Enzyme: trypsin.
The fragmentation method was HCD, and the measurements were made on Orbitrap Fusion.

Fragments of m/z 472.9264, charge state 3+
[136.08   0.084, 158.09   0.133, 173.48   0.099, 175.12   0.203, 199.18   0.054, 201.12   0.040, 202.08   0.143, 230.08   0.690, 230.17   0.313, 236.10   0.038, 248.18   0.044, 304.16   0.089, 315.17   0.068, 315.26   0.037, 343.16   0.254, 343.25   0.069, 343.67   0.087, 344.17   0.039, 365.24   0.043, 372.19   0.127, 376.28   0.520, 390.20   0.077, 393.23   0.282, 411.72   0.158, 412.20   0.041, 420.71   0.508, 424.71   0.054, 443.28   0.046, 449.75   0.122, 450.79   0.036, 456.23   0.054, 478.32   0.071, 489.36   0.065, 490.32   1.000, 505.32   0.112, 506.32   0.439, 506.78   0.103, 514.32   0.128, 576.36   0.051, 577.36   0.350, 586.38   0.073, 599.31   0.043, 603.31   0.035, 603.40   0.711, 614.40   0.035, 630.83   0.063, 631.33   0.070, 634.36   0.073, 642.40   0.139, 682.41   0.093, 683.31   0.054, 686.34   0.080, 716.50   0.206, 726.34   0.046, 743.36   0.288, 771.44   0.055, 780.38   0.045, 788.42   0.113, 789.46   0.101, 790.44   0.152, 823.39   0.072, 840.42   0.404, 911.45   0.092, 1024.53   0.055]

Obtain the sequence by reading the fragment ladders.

For the precursor at m/z 472.9264 in charge state 3+, the neutral mass is 1415.757 Da.

In the y series, reading runs from the C-terminus and begins at water plus a proton (19.018):
y1 175.12: +156.10 = R
y(n) 599.31: +424.19 = a gap that this step does not resolve
y(n) 686.34: +87.03 = S
y(n) 743.36: +57.02 = G
y(n) 840.42: +97.06 = P
y(n) 911.45: +71.03 = A
y(n) 1024.53: +113.08 = L/I
Last y ion to whole peptide (MH+): 392.23 = Y with the terminal +229.16

b ladder, read from the N-terminal end, beginning with a proton (1.007):
b1 393.23: +392.22 = Y with the terminal +229.16
b2 506.32: +113.09 = L/I
b3 577.36: +71.04 = A

The steps fix (+229.16)-YLAPGS(424.19 Da)R, where a mass stands for residues that they leave open. Read L as L or I.

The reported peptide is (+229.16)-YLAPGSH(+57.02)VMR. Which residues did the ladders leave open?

424.19 Da is H(+57.02)VM, whose residues add up to 424.189.
Peptide mass: 1415.755 Da (calculated).

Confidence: fairly high, 90%
What each peak is: {"imm(Y)": 136.08, "y1-NH3": 158.09, "y1": 175.12, "cleaved tag": 230.17, "y5^2": 343.67, "a1": 365.24, "y6^2": 372.19, "b1": 393.23, "y7-NH3^2": 412.20, "y7^2": 420.71, "y8^2": 456.23, "a2": 478.32, "b2": 506.32, "b7^2": 506.78, "b3": 577.36, "y4": 599.31, "y5": 686.34, "y6-NH3": 726.34, "y6": 743.36, "y7-NH3": 823.39, "y7": 840.42, "y8": 911.45, "y9": 1024.53}